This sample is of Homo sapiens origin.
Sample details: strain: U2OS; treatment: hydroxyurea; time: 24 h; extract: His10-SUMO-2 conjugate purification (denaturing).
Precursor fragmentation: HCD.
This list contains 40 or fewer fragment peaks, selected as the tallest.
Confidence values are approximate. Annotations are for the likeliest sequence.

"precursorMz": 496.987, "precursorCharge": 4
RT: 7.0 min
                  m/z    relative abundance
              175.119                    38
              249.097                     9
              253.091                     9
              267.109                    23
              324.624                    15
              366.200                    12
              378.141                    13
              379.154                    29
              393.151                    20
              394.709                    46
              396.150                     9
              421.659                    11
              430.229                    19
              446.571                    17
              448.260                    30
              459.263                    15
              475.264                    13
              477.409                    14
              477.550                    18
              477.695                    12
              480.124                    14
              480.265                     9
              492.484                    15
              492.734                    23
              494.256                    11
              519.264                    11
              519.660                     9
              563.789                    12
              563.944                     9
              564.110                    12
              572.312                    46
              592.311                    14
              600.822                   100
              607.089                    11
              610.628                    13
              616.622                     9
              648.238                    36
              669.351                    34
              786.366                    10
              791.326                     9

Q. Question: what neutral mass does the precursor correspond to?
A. Applying (m/z − 1.00728) × 4 yields 1983.919 Da.

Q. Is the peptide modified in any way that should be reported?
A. No.

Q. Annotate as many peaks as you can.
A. 175.119 y1; 249.097 b2-H2O; 253.091 internal HD; 267.109 b2; 324.624 b5++; 378.141 b3-H2O; 393.151 b6++; 396.150 b3; 421.659 b7++; 446.571 y11+++; 459.263 y7++; 492.484 p-H2O++++; 492.734 p-NH3++++; 572.312 y9++; 592.311 y10-NH3++; 600.822 y10++; 616.622 y15+++; 648.238 b5; 669.351 y11++

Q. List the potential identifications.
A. HEEHDHGPEALHRQHR, high

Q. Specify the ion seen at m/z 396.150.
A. At m/z 396.150 the ion is b3, which denotes the first 3 residues (HEE), charge 1+.